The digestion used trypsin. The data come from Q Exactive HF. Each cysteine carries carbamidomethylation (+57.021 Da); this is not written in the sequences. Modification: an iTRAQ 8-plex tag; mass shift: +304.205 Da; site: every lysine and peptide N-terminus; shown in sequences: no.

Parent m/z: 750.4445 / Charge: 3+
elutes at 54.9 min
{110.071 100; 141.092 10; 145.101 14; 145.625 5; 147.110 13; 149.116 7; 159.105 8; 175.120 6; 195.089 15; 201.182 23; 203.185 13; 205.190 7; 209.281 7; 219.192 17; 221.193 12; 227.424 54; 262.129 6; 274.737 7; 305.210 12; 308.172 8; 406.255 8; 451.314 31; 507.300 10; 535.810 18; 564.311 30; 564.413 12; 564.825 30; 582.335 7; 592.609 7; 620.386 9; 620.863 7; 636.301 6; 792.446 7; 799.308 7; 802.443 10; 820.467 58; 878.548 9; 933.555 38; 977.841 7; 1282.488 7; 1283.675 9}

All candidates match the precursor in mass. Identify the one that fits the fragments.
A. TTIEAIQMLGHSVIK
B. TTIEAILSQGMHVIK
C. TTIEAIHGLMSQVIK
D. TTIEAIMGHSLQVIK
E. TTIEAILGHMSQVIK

C. Matched b and y fragment ions: 7 for A, 7 for B, 11 for C, 7 for D and 9 for E.

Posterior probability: 99%
Ion assignments:
y1 451.314
y2 564.413
y5 878.548
b1 406.255
b2 507.300
b3 620.386
b5 820.467
b6 933.555
b7^2+ 535.810
b8^2+ 564.311
b9^2+ 620.863
b5-H2O 802.443
imm(H) 110.071
cleaved tag 305.210